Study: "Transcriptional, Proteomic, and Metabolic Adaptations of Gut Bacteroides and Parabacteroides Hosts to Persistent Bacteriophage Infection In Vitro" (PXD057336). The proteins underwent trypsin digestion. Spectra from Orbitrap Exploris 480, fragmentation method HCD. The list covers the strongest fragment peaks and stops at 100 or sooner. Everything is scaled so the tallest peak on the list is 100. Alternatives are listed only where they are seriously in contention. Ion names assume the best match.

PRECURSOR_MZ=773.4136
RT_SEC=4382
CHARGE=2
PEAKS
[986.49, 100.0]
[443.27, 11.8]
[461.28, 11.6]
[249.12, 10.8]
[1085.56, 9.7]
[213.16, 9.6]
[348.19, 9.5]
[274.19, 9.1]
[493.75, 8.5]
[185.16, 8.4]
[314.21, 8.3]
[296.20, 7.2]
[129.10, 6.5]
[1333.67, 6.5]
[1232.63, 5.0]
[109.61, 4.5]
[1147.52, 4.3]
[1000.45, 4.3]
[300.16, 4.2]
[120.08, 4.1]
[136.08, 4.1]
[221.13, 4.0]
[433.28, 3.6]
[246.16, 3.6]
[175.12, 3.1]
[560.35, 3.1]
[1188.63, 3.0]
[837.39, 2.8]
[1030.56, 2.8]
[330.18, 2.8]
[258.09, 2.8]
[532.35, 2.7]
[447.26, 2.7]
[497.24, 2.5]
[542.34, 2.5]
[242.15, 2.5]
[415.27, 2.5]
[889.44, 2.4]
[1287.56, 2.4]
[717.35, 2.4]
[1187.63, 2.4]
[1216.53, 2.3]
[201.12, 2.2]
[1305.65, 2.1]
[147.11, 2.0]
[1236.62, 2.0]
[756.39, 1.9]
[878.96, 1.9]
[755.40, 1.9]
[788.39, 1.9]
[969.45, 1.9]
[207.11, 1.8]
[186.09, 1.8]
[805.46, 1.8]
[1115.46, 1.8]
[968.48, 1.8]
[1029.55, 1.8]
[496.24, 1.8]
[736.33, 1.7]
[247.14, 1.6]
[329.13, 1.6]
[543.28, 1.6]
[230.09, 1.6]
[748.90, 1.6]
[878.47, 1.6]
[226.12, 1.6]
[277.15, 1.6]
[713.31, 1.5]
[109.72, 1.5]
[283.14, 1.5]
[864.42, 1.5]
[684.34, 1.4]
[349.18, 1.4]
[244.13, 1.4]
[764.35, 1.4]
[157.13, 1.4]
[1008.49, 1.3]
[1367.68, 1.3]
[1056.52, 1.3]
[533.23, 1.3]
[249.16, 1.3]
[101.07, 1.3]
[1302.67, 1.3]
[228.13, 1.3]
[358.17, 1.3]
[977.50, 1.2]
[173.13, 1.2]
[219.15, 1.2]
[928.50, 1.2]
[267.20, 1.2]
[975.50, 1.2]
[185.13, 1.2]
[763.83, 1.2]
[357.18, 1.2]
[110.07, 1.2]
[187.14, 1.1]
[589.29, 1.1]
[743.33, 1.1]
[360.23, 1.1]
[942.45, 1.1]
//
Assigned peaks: y1 +R 175.12, y2 +V 274.19, y5 +AED 589.29, y6 +Q 717.35, y7 +A 788.39, y8 +T 889.44, y9 +P 986.49, y9^2 493.75, y10 +V 1085.56, y10^2 543.28, y11 +F 1232.63, y12 +T 1333.67, b2 +LV 213.16, b3 +T 314.21, b4 +F 461.28, b5 +V 560.35, y9-H2O 968.48, y9-NH3 969.45, b3-H2O 296.20, b4-H2O 443.27, b5-H2O 542.34, a2 185.16, a4 433.28, a5 532.35, int(VT-CO) 173.13, int(VT) 201.12, int(TF-CO) 221.13, int(TF) 249.12, int(VTF-H2O) 330.18, int(VTF) 348.19, immonium Q 101.07, immonium F 120.08
Peptide candidates:
  LVTFVPTAQAEDVR (0.99)
Calculated mass: 1544.8199 Da
Precursor error: -4.7 ppm
Explained intensity: 66%
Bond coverage: 10 of 13
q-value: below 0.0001